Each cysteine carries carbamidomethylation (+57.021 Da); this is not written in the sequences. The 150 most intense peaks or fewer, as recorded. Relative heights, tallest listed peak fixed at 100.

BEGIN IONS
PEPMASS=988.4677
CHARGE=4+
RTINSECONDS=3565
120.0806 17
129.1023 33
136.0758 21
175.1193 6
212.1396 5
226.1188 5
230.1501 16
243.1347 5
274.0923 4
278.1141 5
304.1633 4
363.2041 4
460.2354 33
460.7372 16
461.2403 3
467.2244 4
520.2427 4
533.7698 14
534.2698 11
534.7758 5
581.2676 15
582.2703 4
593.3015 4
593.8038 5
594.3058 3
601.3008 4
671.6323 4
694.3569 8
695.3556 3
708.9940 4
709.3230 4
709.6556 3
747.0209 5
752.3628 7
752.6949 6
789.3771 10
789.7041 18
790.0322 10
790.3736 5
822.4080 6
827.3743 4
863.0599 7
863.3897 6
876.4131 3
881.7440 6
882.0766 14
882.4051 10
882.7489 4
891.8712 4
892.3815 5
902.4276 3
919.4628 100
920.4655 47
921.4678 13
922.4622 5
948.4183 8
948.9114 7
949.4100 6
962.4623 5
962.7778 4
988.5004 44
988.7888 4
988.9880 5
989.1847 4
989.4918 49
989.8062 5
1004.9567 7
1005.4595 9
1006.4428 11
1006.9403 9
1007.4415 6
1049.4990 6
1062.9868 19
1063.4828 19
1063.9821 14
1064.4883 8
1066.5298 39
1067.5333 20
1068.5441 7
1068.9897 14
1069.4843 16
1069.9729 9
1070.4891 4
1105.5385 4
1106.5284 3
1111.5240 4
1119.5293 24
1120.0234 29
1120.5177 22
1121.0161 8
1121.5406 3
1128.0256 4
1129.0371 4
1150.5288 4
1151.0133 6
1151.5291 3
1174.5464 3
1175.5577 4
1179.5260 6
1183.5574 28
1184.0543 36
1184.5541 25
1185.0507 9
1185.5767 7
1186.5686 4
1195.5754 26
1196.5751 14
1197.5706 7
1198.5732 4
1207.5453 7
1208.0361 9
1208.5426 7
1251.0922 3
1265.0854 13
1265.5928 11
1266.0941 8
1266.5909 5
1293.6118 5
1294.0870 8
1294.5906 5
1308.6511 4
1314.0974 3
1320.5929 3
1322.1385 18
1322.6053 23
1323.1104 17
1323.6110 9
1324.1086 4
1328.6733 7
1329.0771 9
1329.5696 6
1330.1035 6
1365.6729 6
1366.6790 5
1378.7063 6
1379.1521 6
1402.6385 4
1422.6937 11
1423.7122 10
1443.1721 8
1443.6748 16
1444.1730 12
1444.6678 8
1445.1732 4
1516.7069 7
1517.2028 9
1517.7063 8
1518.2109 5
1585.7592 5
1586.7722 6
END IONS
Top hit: TKPGEVYMTHEELHDDELLQYGGLEFPQINYER [0.98]
Calculated mass: 3949.8469 Da
Bonds covered: 18 of 32
Marked peaks: 175.12 y1 | 304.16 y2 | 467.22 y3 | 581.27 y4 | 694.36 y5 | 822.41 y6 | 919.46 y7 | 460.24 y7++ | 1066.53 y8 | 533.77 y8++ | 1195.58 y9 | 1308.65 y10 | 1365.67 y11 | 1422.69 y12 | 1585.76 y13 | 230.15 b2 | 1402.64 b12 | 1006.44 b17++ | 1062.99 b18++ | 708.99 b18+++ | 1119.53 b19++ | 1183.56 b20++ | 789.38 b20+++ | 1265.09 b21++ | 1293.61 b22++ | 881.74 b23+++ | 1443.17 b25++ | 962.46 b25+++ | 1516.71 b26++ | 902.43 y7-NH3 | 1049.50 y8-NH3 | 212.14 b2-H2O | 1174.55 b20-H2O++ | 226.12 internal PQ | 243.13 internal EL | 278.11 internal NY | 520.24 internal INYE | 120.08 F immonium | 136.08 Y immonium | 460.74 y7++ isotope | 461.24 y7++ 2nd isotope | 534.27 y8++ isotope | 534.78 y8++ 2nd isotope | 582.27 y4 isotope | 695.36 y5 isotope | 709.32 b18+++ isotope | 709.66 b18+++ 2nd isotope | 882.08 b23+++ isotope | 882.41 b23+++ 2nd isotope | 920.47 y7 isotope | 921.47 y7 2nd isotope | 1006.94 b17++ isotope | 1007.44 b17++ 2nd isotope | 1063.48 b18++ isotope | 1063.98 b18++ 2nd isotope | 1064.49 b18++ 3rd isotope | 1067.53 y8 isotope | 1068.54 y8 2nd isotope | 1120.02 b19++ isotope | 1120.52 b19++ 2nd isotope | 1121.02 b19++ 3rd isotope | 1184.05 b20++ isotope | 1184.55 b20++ 2nd isotope | 1185.05 b20++ 3rd isotope | 1196.58 y9 isotope | 1197.57 y9 2nd isotope | 1198.57 y9 3rd isotope | 1265.59 b21++ isotope | 1266.09 b21++ 2nd isotope | 1266.59 b21++ 3rd isotope | 1366.68 y11 isotope | 1443.67 b25++ isotope | 1444.17 b25++ 2nd isotope | 1444.67 b25++ 3rd isotope | 1517.20 b26++ isotope | 1517.71 b26++ 2nd isotope | 1518.21 b26++ 3rd isotope | 1586.77 y13 isotope

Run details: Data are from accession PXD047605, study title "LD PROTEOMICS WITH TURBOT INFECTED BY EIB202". The biological source of the sample is Scophthalmus maximus. Recorded for this sample: material: liver lipid droplets; time: 48 hours post-injection; treatment: PBS injection (control). Digest: trypsin. Spectra were recorded on Q Exactive HF using HCD fragmentation.